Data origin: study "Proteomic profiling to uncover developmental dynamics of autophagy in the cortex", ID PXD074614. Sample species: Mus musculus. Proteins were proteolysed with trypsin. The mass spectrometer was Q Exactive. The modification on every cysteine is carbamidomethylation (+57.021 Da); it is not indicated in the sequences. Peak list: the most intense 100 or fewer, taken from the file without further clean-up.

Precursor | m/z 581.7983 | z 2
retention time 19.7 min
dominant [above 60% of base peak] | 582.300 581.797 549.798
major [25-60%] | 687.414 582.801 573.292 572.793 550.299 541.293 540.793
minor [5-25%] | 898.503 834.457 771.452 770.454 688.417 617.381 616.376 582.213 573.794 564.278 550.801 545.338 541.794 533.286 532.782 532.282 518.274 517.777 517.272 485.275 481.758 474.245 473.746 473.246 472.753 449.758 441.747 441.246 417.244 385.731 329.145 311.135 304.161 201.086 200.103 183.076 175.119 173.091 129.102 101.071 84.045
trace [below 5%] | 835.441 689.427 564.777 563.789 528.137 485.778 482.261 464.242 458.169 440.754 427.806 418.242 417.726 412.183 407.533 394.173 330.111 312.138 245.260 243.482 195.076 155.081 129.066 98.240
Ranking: {"EAQM[Oxidation]AAKLER": "secure"}
Formula: C47H83N15O17S; Explained intensity: 76%; Bonds covered: 9 of 9; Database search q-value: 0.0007; Protein: Stathmin (Stmn1, P54227); Organism: Mus musculus; Measured neutral mass: 1161.582 Da; Order not shown by the fragments: none
Annotated peaks: 84.045 (imm. E-H2O), 101.071 (imm. Q), 173.091 (a2), 175.119 (y1), 183.076 (b2-H2O), 200.103 (int(AQ)), 201.086 (b2), 304.161 (y2), 311.135 (b3-H2O), 312.138 (b3-H2O isotope), 329.145 (b3), 385.731 (y7-CH4SO++), 412.183 (b4-CH4SO), 417.244 (y3), 417.726 (y7++), 449.758 (y8-CH4SO++), 458.169 (b4-H2O), 472.753 (y8-H2O++), 473.246 (y8-NH3++), 473.746 (y8-NH3++ isotope), 474.245 (y8-NH3++ 2nd isotope), 481.758 (y8++), 482.261 (y8++ isotope), 485.275 (y9-CH4SO++), 485.778 (y9-CH4SO++ isotope), 517.272 (y9++), 517.777 (y9++ isotope), 545.338 (y4), 549.798 (precursor-CH4SO++), 550.299 (precursor-CH4SO++ isotope), 550.801 (precursor-CH4SO++ 2nd isotope), 572.793 (precursor-H2O++), 573.292 (precursor-H2O++ isotope), 573.794 (precursor-H2O++ 2nd isotope), 581.797 (precursor++), 582.300 (precursor++ isotope), 582.801 (precursor++ 2nd isotope), 616.376 (y5), 617.381 (y5 isotope), 687.414 (y6), 688.417 (y6 isotope), 689.427 (y6 2nd isotope), 770.454 (y7-CH4SO), 771.452 (y7-CH4SO isotope), 834.457 (y7), 898.503 (y8-CH4SO)